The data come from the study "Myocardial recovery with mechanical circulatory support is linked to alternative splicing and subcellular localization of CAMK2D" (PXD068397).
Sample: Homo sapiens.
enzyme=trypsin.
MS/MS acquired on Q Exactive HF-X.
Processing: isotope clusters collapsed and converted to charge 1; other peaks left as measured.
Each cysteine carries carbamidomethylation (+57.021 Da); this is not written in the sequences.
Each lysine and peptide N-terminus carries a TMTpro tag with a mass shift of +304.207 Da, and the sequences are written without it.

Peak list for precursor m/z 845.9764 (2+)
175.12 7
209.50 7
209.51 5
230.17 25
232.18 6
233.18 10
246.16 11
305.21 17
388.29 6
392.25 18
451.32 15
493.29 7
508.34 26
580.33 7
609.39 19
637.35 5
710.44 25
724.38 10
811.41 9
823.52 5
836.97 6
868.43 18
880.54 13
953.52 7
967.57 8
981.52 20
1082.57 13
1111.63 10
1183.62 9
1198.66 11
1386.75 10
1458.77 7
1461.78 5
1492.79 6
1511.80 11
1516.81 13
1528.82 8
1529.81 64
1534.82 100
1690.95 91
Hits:
#1 STSGSSGLTTGK: near certain, 99%
Modifications: only the fixed ones
Formula: C58[13C]14H125N15[15N]4O26
Bonds covered: 11 of 11
Source protein: MICOS complex subunit MIC60 (IMMT, Q16891)
Residues: 34-45
Protein's organism: Homo sapiens
Measured neutral mass: 1689.938 Da
Peak identities: 305.21 is whole tag; 392.25 is b(1); 451.32 is y(1); 493.29 is b(2); 508.34 is y(2); 580.33 is b(3); 609.39 is y(3); 637.35 is b(4); 710.44 is y(4); 724.38 is b(5); 811.41 is b(6); 823.52 is y(5); 836.97 is p-H2O++; 868.43 is b(7); 880.54 is y(6); 953.52 is a(8); 967.57 is y(7); 981.52 is b(8); 1082.57 is b(9); 1111.63 is y(9); 1183.62 is b(10); 1198.66 is y(10); 1690.95 is p